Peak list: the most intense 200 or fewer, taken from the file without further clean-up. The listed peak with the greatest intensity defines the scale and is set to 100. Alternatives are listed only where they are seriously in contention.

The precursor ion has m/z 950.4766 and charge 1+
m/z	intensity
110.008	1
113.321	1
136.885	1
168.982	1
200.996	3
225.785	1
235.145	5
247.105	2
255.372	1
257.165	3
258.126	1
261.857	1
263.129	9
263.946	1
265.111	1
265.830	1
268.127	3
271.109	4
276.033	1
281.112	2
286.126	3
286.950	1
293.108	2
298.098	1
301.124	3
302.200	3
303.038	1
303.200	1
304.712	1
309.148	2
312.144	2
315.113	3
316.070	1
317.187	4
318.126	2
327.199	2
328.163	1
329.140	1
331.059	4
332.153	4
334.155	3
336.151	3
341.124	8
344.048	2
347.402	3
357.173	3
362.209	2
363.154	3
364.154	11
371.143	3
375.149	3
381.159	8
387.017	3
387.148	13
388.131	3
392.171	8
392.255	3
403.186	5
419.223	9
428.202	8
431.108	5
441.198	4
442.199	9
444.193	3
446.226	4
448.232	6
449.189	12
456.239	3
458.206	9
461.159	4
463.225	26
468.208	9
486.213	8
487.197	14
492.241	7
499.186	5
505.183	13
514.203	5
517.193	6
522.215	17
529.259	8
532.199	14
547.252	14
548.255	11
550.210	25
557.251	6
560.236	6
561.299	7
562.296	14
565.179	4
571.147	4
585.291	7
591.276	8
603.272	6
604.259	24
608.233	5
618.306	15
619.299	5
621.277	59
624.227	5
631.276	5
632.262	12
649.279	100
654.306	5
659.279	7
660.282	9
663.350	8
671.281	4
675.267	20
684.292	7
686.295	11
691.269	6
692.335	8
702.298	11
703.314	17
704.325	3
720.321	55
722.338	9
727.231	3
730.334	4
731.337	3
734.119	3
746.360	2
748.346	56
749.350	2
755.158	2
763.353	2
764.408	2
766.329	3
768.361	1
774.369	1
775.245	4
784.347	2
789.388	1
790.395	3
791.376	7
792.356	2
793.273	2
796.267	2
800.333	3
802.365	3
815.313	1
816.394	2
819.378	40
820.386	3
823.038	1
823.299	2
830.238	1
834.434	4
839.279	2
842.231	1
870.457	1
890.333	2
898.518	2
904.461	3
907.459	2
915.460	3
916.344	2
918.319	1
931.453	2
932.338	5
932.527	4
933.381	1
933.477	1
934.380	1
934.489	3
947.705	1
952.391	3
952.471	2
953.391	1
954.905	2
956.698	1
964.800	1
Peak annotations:
| m/z | ion |
|---|---|
| 764.41 | y7 |
| 387.15 | b4 |
| 550.21 | b5 |
| 649.28 | b6 |
| 748.35 | b7 |
| 819.38 | b8 |
| 532.20 | b5-H2O |
| 730.33 | b7-H2O |
| 522.22 | a5 |
| 621.28 | a6 |
| 791.38 | a8 |
| 362.21 | int. YVV |
| 731.34 | b7-H2O 13C |
| 749.35 | b7 13C |
| 820.39 | b8 13C |
Candidate: GEAEYVVAL [99%]
Modified residues: none | Molecular formula: C43H67N9O15 | Error: -6.7 ppm | Intensity explained: 31% | Backbone bonds with an ion: 6 of 8 | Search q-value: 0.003 | Protein match: RNA helicase aquarius (AQR, O60306) | Protein's organism: Homo sapiens | Measured neutral mass: 949.469 Da

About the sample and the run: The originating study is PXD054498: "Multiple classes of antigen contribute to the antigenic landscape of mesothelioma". Organism of origin: Homo sapiens. Pleural effusion cells lysed; HLA class I complexes immunoprecipitated with W6/32 on Protein A resin, eluted with 10% acetic acid, filtered through a 5 kDa cutoff; Evosep One Whisper 20 SPD, timsTOF Pro 2 DDA with iRT peptides. Conditions of this sample: material: pleural effusion cells; clinical group: epithelioid malignant pleural mesothelioma; extract: HLA class I peptides (W6/32 immunoprecipitation). Sample preparation did not include digestion with a protease. Which instrument? Bruker Daltonics timsTOF series.